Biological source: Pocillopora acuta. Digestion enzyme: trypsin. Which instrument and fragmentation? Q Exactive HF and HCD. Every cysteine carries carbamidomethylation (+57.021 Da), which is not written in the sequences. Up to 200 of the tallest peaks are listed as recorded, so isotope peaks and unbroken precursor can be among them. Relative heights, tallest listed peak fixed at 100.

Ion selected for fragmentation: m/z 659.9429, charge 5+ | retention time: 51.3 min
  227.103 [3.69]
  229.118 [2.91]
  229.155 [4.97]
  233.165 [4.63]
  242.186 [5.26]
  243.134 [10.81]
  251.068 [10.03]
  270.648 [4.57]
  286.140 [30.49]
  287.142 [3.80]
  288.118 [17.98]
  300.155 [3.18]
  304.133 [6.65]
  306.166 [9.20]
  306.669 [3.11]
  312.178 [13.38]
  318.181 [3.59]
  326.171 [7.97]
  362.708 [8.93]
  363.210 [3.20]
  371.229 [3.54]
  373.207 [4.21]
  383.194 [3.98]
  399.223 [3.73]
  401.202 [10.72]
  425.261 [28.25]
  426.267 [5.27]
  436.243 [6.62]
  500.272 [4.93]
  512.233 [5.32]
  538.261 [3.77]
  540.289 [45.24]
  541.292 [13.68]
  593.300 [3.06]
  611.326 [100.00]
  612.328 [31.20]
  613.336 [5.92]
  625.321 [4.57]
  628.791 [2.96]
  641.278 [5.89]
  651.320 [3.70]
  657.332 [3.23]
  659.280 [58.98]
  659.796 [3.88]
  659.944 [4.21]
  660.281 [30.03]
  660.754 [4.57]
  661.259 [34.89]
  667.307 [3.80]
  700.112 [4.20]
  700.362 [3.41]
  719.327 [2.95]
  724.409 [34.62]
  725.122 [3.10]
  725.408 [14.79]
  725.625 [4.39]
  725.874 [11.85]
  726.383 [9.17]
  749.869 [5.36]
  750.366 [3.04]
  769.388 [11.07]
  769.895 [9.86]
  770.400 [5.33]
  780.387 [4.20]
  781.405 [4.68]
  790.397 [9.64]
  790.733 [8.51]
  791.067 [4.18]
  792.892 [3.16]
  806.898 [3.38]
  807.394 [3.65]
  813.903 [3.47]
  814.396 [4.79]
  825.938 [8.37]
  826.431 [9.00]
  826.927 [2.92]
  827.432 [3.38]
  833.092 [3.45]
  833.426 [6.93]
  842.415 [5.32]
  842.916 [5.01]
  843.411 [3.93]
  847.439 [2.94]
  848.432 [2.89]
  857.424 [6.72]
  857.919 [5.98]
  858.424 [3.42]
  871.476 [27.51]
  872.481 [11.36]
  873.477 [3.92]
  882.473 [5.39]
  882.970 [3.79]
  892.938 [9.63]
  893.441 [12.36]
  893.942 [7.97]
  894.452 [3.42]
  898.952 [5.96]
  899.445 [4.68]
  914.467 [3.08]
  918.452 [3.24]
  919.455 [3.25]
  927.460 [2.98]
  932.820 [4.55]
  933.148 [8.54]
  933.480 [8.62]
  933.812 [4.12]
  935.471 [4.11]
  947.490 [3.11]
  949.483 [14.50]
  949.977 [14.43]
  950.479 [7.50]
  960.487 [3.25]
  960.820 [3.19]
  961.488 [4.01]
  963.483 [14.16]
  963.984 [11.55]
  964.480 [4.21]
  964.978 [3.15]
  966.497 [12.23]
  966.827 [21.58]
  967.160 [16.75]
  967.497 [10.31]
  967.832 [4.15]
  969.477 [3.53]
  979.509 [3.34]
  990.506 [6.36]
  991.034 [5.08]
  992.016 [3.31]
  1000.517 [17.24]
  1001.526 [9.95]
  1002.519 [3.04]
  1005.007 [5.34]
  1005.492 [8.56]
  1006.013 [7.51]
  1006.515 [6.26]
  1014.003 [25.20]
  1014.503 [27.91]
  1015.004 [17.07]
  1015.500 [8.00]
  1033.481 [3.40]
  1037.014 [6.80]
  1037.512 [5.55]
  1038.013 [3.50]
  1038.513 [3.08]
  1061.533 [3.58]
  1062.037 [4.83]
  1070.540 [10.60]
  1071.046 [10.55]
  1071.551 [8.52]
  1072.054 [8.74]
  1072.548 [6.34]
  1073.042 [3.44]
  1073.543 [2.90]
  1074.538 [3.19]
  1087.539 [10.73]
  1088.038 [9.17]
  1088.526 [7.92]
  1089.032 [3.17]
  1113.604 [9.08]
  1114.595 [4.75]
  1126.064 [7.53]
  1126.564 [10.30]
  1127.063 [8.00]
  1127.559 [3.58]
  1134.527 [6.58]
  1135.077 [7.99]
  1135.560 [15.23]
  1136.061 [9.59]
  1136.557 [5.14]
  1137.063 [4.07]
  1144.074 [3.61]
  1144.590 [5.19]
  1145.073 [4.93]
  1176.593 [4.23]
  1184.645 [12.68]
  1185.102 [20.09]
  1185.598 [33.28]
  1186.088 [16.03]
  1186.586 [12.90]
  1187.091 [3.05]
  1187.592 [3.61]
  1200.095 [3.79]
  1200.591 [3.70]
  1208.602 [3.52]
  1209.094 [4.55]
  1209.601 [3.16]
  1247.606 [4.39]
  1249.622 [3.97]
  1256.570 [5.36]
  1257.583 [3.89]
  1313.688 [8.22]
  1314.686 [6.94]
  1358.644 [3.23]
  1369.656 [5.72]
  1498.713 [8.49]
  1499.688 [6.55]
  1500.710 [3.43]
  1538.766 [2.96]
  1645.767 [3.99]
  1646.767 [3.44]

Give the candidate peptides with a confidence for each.
GVEITGEIKPEYSEILSHEALEFLADLHR, 0.99

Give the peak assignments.
m/z 312.178: y(2)
m/z 425.261: y(3)
m/z 540.289: y(4)
m/z 270.648: y(4)++
m/z 611.326: y(5)
m/z 306.166: y(5)++
m/z 724.409: y(6)
m/z 362.708: y(6)++
m/z 871.476: y(7)
m/z 436.243: y(7)++
m/z 1000.517: y(8)
m/z 1113.604: y(9)
m/z 1184.645: y(10)
m/z 1313.688: y(11)
m/z 725.874: y(12)++
m/z 769.388: y(13)++
m/z 825.938: y(14)++
m/z 882.473: y(15)++
m/z 990.506: y(17)++
m/z 1185.102: y(20)++
m/z 790.397: y(20)+++
m/z 833.092: y(21)+++
m/z 932.820: y(24)+++
m/z 966.497: y(25)+++
m/z 286.140: b(3)
m/z 399.223: b(4)
m/z 500.272: b(5)
m/z 992.016: b(18)++
m/z 1176.593: y(20)-NH3++
m/z 781.405: b(8)-H2O
m/z 914.467: b(17)-H2O++
m/z 371.229: a(4)
m/z 659.944: precursor^5
m/z 227.103: internal PE
m/z 229.118: internal VE
m/z 242.186: internal IK
m/z 243.134: internal EI
m/z 288.118: internal TGE
m/z 300.155: internal GEI
m/z 401.202: internal EITG
m/z 719.327: internal PEYSEI
m/z 287.142: b(3) iso1
m/z 306.669: y(5)++ iso1
m/z 363.210: y(6)++ iso1
m/z 426.267: y(3) iso1
m/z 541.292: y(4) iso1
m/z 612.328: y(5) iso1
m/z 613.336: y(5) iso2
m/z 725.408: y(6) iso1
m/z 726.383: y(12)++ iso1
m/z 769.895: y(13)++ iso1
m/z 770.400: y(13)++ iso2
m/z 790.733: y(20)+++ iso1
m/z 791.067: y(20)+++ iso2
m/z 833.426: y(21)+++ iso1
m/z 872.481: y(7) iso1
m/z 873.477: y(7) iso2
m/z 882.970: y(15)++ iso1
m/z 933.148: y(24)+++ iso1
m/z 933.480: y(24)+++ iso2
m/z 933.812: y(24)+++ iso3
m/z 966.827: y(25)+++ iso1
m/z 967.160: y(25)+++ iso2
m/z 967.497: y(25)+++ iso3
m/z 1001.526: y(8) iso1
m/z 1185.598: y(20)++ iso1
m/z 1314.686: y(11) iso1

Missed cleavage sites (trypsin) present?
None.

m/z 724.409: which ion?
For m/z 724.409, the assignment is y(6): the last 6 residues (LADLHR), charge 1+.

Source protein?
malate synthase (pdam_00022585, A0A3M6TJZ4, Pocillopora damicornis), residues 6 to 34 (shared; other genes: 1).

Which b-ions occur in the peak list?
b3, b4, b5 and b18.